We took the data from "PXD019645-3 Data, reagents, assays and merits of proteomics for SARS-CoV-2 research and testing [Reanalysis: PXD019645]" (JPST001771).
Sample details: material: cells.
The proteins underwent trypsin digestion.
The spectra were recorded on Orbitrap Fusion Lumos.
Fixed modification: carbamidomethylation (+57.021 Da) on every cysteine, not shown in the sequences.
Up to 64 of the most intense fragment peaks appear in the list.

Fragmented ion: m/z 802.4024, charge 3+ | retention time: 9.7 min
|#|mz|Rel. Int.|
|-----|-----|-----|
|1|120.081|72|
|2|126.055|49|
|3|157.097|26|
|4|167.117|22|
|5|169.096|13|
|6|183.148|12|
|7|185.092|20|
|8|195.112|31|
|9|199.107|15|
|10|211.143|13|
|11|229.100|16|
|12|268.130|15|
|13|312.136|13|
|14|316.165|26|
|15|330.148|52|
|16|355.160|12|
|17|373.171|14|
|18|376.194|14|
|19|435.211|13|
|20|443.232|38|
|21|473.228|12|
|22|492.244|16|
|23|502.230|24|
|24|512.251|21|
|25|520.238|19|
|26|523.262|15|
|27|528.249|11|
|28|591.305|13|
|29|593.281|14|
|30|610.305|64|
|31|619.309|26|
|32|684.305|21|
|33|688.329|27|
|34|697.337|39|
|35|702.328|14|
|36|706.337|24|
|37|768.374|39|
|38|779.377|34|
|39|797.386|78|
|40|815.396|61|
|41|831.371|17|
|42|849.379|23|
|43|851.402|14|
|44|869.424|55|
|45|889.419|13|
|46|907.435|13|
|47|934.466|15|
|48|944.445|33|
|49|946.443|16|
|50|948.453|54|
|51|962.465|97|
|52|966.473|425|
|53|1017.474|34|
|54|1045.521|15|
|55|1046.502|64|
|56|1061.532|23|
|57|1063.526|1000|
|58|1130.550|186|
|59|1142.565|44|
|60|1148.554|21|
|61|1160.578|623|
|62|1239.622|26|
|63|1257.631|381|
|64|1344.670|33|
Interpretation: IPMTPTSSFVSPPPPTASPHSNR
Probability: 0.99
Modified residues: none
Molecular formula: C106H165N29O33S
Precursor error: +0.3 ppm
Share of listed intensity explained: 88%
Bonds covered: 14 of 22
Explained peaks:
120.081  imm(F)
157.097  int SP-CO
167.117  int PP-CO
183.148  a2
185.092  int SP
195.112  int PP
199.107  int TP
211.143  b2
229.100  int PM
312.136  int PMT-H2O
330.148  int PMT
373.171  int PTSS
376.194  y3
435.211  y8²⁺
443.232  b4
520.238  int PTSSF
523.262  y10-H2O²⁺
528.249  int PMTPT
593.281  y5-NH3
610.305  y5
619.309  int PTSSFV
697.337  y6
768.374  y7
797.386  b8-H2O
815.396  b8
869.424  y8
934.466  a9
944.445  b9-H2O
962.465  b9
966.473  y9
1045.521  y10-H2O
1046.502  y10-NH3
1061.532  b10
1063.526  y10
1130.550  b11-H2O
1142.565  y11-H2O
1148.554  b11
1160.578  y11
1239.622  y12-H2O
1257.631  y12
1344.670  y13